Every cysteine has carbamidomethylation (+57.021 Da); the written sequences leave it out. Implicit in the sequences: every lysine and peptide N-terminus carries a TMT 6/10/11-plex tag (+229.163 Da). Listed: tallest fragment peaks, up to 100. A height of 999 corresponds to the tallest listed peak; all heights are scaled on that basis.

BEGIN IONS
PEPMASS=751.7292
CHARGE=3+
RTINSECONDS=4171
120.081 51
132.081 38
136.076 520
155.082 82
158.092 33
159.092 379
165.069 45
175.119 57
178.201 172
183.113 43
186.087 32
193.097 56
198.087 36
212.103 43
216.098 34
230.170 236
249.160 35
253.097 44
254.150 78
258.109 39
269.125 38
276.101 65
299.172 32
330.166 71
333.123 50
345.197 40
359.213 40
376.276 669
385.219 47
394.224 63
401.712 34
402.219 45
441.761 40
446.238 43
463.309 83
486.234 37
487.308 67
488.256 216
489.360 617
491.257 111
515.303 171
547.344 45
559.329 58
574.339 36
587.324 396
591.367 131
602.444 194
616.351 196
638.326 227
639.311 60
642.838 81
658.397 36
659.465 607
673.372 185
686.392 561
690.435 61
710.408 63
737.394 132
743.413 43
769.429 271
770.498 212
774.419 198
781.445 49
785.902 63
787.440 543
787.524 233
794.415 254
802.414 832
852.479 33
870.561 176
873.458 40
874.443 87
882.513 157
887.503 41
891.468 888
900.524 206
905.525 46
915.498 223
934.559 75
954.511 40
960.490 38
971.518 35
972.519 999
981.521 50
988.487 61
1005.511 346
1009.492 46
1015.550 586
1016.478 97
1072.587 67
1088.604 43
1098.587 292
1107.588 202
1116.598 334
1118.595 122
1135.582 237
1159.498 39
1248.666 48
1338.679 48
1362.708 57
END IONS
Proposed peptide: DGLTGELGYLNPGVFTQSR, 0.99
Formula: C97[13C]4H158N25[15N]O32
Monoisotopic mass: 2252.1640 Da
Intensity explained: 43%
Cleavages seen: 16 of 18
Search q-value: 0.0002
Organism: Mus musculus
Precursor neutral mass: 2252.166 Da
Order not fixed by the main ion series: T16-S18
Ions assigned: y1 = 175.119; y4 = 491.257; y5 = 638.326; y6 = 737.394; y7 = 794.415; y8 = 891.468; y8++ = 446.238; y9 = 1005.511; y10 = 1118.595; y12 = 1338.679; b1 = 345.197; b2 = 402.219; b3 = 515.303; b4 = 616.351; b5 = 673.372; b6 = 802.414; b7 = 915.498; b8 = 972.519; b9 = 1135.582; b10 = 1248.666; b11 = 1362.708; y1-NH3 = 158.092; y8-H2O = 873.458; y8-NH3 = 874.443; y9-NH3 = 988.487; b8-H2O = 954.511; a3 = 487.308; a6 = 774.419; a7 = 887.503; a9 = 1107.588; int. PGV = 254.150; int. NPG = 269.125; F immonium = 120.081; Y immonium = 136.076; intact tag = 230.170

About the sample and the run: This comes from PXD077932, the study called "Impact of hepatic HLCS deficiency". The sample was taken from Mus musculus. Sample conditions: run type: fraction series; material: liver; genotype: Hlcs floxed; time: 24 h fasted; tmt mix: eGFP-injected control and iCre-injected Hlcs liver knockout; fraction: 5. The proteins had been digested by trypsin. Fragmentation: HCD; instrument: Orbitrap Fusion Lumos.